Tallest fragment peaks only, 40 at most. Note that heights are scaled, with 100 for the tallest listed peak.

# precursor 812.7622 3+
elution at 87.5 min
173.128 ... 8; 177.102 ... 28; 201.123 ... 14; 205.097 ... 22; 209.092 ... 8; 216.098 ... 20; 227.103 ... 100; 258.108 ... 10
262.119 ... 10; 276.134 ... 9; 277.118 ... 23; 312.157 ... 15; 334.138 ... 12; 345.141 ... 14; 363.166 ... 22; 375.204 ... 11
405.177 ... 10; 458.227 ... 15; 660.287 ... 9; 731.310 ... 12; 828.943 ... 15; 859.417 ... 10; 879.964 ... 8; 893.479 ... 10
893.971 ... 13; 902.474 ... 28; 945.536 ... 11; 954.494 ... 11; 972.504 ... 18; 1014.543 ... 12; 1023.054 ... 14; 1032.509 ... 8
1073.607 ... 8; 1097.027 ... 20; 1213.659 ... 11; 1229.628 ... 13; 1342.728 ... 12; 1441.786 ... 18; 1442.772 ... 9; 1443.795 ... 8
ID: ISEQSDAKLKEIVTNFLAGFEP, probability 99%
Molecular formula: C110H174N26O36; Precursor error: +2.6 ppm; Share of listed intensity explained: 85%; Cleavages seen: 12 of 21; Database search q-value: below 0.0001; Taxon: Mus musculus
Peak assignments:
ion	m/z
y2-H2O	227.10
int(GF-CO)	177.10
b16²⁺	902.47
int(FE)	277.12
int(TNF)	363.17
int(GF)	205.10
int(QS)	216.10
b9	972.50
b13	1441.79
b3-H2O	312.16
b15²⁺	828.94
b4	458.23
b19²⁺	1023.05
int(SEQ)	345.14
b2	201.12
b11	1229.63
b16-NH3²⁺	893.97
int(GFE)	334.14
b7	731.31
b19-NH3²⁺	1014.54
b12	1342.73
int(NFL)	375.20
b9-H2O	954.49
int(AGFE)	405.18
b8	859.42
int(NF)	262.12
b16-H2O²⁺	893.48
int(EQ)	258.11
b6	660.29
int(AGF)	276.13
a2	173.13

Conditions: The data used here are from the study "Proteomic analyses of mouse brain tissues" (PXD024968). The biological source of the sample is Mus musculus. For digestion, trypsin was used. Spectra from Q Exactive HF, fragmentation method HCD.